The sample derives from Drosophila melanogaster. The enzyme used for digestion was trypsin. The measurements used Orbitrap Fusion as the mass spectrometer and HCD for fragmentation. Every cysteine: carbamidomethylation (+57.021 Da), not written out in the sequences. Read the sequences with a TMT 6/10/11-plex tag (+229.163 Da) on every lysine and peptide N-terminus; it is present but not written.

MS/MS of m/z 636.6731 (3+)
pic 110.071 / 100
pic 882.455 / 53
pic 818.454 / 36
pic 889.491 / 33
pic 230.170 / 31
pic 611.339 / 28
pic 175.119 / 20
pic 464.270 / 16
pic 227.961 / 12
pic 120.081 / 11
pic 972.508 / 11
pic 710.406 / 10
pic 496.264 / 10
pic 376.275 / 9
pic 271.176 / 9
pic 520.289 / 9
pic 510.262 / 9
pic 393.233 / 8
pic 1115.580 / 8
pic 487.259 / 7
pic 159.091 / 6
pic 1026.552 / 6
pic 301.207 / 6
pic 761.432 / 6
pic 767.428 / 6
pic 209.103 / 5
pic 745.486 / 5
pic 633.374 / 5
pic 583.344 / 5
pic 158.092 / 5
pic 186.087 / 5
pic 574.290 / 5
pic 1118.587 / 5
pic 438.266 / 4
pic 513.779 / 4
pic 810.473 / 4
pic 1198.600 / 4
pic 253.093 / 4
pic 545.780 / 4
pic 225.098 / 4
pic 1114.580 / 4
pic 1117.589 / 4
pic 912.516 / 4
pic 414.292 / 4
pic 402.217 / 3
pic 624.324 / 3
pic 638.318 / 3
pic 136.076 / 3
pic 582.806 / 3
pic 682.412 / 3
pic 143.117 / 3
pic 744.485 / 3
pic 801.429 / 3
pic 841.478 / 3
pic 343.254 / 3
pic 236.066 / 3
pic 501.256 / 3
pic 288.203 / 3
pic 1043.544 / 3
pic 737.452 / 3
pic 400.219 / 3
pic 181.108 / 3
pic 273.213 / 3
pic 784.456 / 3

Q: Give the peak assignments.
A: y(1) +R (175.119), y(2) +L (288.203), y(4) +TM (520.289), y(5) +I (633.374), y(6) +Q (761.432), y(7) +G (818.454), y(8) +A (889.491), y(9) +H (1026.552), y(9) 2+ (513.779), y(11) +GD (1198.600), b(1) +Y (393.233), b(2) +A (464.270), b(3) +F (611.339), b(4) +V (710.406), b(5) +G (767.428), b(6) +D (882.455), b(7) 2+ +H (510.262), b(8) 2+ +A (545.780), b(9) 2+ +G (574.290), b(10) 2+ +Q (638.318), y(1)-NH3 (158.092), y(2)-NH3 (271.176), y(3)-NH3 (402.217), y(7)-NH3 (801.429), b(7)-H2O 2+ (501.256), a(3) (583.344), a(4) (682.412), int HA-CO (181.108), int GQ (186.087), int HA (209.103), int DH-CO (225.098), int DH (253.093), int GQIT (400.219), imm(H) (110.071), imm(F) (120.081), imm(Y) (136.076), tag ion (230.170)

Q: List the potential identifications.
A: YAFVGDHAGQITMLR [99%]

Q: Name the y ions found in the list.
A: y1, y2, y4, y5, y6, y7, y8, y9 and y11.